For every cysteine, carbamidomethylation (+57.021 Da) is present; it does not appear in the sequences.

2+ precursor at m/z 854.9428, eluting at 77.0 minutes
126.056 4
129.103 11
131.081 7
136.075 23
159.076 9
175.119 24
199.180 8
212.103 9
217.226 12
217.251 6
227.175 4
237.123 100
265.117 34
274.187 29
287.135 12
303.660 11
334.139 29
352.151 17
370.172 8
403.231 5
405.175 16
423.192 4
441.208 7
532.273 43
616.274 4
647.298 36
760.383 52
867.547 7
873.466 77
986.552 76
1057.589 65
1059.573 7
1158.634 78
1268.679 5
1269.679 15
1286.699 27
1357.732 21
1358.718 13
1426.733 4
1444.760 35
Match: TYSAQTALLIDEEVR
Confidence: confident
Not ruled out: none
PTMs: none | Calculated monoisotopic mass: 1707.8679 Da | Error: +1.8 ppm | Share of listed intensity explained: 89% | Taxon: Streptococcus mutans
Labelled peaks:
SA-CO internal	131.081
imm(Y)	136.075
SA internal	159.076
y1	175.119
LL-CO internal	199.180
LL internal	227.175
a2	237.123
b2	265.117
y2	274.187
SAQ internal	287.135
b3-H2O	334.139
b3	352.151
y3	403.231
b4-H2O	405.175
b4	423.192
y4	532.273
y5	647.298
y6	760.383
y7	873.466
y8	986.552
y9	1057.589
y10	1158.634
y11-H2O	1268.679
y11-NH3	1269.679
y11	1286.699
y12	1357.732
y13	1444.760

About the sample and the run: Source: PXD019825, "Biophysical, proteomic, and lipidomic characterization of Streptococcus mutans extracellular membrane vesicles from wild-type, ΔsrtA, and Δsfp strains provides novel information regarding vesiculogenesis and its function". Organism(s): Streptococcus mutans serotype C. The sample: material: cytoplasmic membrane; medium: Terleckyj defined medium; genotype: wild type. The digestion used trypsin. MS used: Q Exactive HF.